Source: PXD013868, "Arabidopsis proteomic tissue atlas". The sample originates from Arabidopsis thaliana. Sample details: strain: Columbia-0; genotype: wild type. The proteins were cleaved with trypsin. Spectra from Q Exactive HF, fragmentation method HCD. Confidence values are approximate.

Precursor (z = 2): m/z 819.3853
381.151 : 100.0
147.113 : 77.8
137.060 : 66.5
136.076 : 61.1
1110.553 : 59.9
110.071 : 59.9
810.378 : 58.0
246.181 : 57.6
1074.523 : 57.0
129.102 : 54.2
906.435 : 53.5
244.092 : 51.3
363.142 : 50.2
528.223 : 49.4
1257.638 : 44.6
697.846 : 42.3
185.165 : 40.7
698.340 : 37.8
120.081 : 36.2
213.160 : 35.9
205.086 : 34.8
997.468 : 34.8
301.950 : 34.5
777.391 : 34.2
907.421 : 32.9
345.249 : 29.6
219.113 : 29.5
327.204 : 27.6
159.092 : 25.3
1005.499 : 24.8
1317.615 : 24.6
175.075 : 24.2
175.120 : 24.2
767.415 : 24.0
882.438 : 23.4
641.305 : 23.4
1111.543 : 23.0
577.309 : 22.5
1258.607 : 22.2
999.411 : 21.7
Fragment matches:
  381.151 b3
  147.113 y1
  136.076 Imm-Y
  1110.553 y10
  110.071 Imm-H
  810.378 precursor-H2O^2
  246.181 y2
  129.102 y1-H2O
  244.092 b2
  363.142 b3-H2O
  528.223 b4
  1257.638 y11
  697.846 y12^2
  120.081 Imm-F
  997.468 y9
  345.249 y3
  767.415 y7
  882.438 y8
  641.305 b5
  999.411 b9
Match: ENHFLDDGAYMVVK
Posterior probability: 99%
Formula: C73H108N18O23S
Precursor mass error: +0.3 ppm
Matched intensity: 59%
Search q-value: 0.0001
Observed mass: 1636.756 Da